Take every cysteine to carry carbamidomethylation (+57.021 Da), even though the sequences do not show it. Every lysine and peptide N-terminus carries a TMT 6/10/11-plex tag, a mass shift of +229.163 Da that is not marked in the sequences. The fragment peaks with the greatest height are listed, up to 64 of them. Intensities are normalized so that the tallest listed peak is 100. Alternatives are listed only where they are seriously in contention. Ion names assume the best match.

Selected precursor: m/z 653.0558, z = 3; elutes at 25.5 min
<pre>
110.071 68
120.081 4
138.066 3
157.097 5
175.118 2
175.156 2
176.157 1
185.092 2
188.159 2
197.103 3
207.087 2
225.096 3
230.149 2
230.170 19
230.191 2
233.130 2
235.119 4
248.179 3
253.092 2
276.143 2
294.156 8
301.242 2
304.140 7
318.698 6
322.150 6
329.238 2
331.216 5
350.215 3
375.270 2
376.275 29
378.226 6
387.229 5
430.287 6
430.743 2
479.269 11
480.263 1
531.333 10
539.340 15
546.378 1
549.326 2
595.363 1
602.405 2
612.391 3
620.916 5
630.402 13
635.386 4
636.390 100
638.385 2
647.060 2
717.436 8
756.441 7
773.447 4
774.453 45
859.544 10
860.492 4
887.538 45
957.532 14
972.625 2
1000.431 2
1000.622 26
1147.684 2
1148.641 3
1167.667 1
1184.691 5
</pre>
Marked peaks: 110.071 is imm(H) | 157.097 is PS-CO internal | 185.092 is PS internal | 197.103 is SH-CO internal | 207.087 is SH-H2O internal | 225.096 is SH internal | 230.170 is intact tag | 235.119 is HP internal | 304.140 is PSH-H2O internal | 318.698 is y3 2+ | 322.150 is PSH internal | 331.216 is b1 | 376.275 is y1 | 387.229 is y4 2+ | 430.287 is b2 | 430.743 is y5 2+ | 479.269 is y6 2+ | 531.333 is b3 | 539.340 is y2 | 602.405 is a4 | 612.391 is b4-H2O | 630.402 is b4 | 636.390 is y3 | 717.436 is b5 | 756.441 is b6-H2O | 773.447 is y4 | 774.453 is b6 | 859.544 is a7 | 887.538 is b7 | 957.532 is y6 | 972.625 is a8 | 1000.622 is b8
Top hit: TVTVSGLLPSHPYK (99%)
Molecular formula: C85[13C]8H151N19[15N]2O24
Calculated mass: 1956.1450 Da
Precursor error: +0.3 ppm
Explained intensity: 85%
Backbone bonds with an ion: 13 of 13
Residues whose order the peaks leave open: none

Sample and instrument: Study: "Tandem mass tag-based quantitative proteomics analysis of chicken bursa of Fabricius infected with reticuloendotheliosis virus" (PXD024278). Sample origin: Gallus gallus. enzyme=trypsin. Precursors were fragmented using HCD; instrument: Q Exactive Plus.